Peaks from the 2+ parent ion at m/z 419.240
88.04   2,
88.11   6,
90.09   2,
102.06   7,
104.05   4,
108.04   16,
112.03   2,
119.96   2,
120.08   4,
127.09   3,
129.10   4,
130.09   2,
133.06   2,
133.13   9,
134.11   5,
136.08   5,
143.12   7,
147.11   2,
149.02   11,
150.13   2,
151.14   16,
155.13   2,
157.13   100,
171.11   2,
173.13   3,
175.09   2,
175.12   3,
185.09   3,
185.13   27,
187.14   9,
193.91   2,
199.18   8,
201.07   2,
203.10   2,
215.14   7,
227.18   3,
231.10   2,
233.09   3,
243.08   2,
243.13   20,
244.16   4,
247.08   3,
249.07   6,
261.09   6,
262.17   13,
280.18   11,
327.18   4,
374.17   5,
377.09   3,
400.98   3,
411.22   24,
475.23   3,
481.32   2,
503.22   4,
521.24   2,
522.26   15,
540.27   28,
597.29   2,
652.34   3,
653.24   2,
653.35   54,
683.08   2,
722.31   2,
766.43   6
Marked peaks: 102.06 is Imm-E, 104.05 is Imm-M, 133.13 is y(1)-H2O, 134.11 is y(1)-NH3, 151.14 is y(1), 157.13 is a(2), 185.13 is b(2), 199.18 is int. LI-CO, 215.14 is int. IE-CO, 227.18 is int. LI, 233.09 is int. EM-CO, 243.08 is int. EM-H2O, 243.13 is int. IE, 261.09 is int. EM, 262.17 is y(2)-H2O, 280.18 is y(2), 327.18 is y(5)²⁺, 374.17 is int. IEM, 411.22 is y(3), 503.22 is int. IEME, 522.26 is y(4)-H2O, 540.27 is y(4), 653.35 is y(5), 766.43 is y(6)
Top hit: ALIEMEK(+4.03)
Confidence: 99%
Matched intensity: 73%; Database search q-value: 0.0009; Protein match: Non-POU domain-containing octamer-binding protein (NONO, Q15233); Organism: Homo sapiens; Precursor neutral mass: 836.465 Da; Order not fixed by the main ion series: none

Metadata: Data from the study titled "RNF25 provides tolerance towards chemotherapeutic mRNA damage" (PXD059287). Sampled organism(s): Homo sapiens. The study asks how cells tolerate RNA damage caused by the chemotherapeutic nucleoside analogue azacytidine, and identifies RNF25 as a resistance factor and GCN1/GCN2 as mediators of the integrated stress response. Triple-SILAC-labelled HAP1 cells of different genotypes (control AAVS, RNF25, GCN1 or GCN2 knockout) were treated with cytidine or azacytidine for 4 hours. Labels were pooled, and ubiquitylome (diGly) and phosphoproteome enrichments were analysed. Experimental condition: strain: HAP1; material: cells; dose: 5 µM; time: 4 hours; extract: diGly (ubiquitin remnant) peptide enrichment. The sample was digested using trypsin. Measured on Q Exactive Plus (HCD).